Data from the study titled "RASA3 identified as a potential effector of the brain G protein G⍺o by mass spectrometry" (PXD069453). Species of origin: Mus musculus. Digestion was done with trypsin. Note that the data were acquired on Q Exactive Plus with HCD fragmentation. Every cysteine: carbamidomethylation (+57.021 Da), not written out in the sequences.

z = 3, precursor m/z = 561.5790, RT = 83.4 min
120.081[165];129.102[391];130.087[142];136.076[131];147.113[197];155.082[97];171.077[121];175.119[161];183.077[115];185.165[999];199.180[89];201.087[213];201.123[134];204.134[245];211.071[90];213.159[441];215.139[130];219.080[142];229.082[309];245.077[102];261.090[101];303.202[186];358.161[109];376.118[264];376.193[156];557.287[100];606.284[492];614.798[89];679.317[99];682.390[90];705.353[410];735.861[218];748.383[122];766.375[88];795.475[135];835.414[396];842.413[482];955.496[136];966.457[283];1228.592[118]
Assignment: (ac)-ADMEDLMSSKDDVGK (prob. 85%)
Molecular formula: C67H111N17O29S2
Precursor error: -1.4 ppm
Explained intensity: 35%
Backbone bonds with an ion: 7 of 14
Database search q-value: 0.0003
Source protein: Myosin-10 (Myh10, Q61879)
Residues: 1511-1525
Taxon: Mus musculus
Residues whose order the peaks leave open: A1-D2, M3-L6, S9-D12
Assignments:
120.081[165] <?>;129.102[391] <y1-H2O>;130.087[142] <y1-NH3>;136.076[131] <?>;147.113[197] <y1>;155.082[97] <?>;171.077[121] <?>;175.119[161] <?>;183.077[115] <?>;185.165[999] <?>;199.180[89] <?>;201.087[213] <a2>;201.123[134] <?>;204.134[245] <y2>;211.071[90] <b2-H2O>;213.159[441] <?>;215.139[130] <?>;219.080[142] <?>;229.082[309] <b2>;245.077[102] <?>;261.090[101] <?>;303.202[186] <y3>;358.161[109] <internal EDL>;376.118[264] <internal DME>;376.193[156] <?>;557.287[100] <?>;606.284[492] <?>;614.798[89] <?>;679.317[99] <?>;682.390[90] <?>;705.353[410] <?>;735.861[218] <?>;748.383[122] <y7>;766.375[88] <?>;795.475[135] <?>;835.414[396] <y8>;842.413[482] <?>;955.496[136] <?>;966.457[283] <y9>;1228.592[118] <?>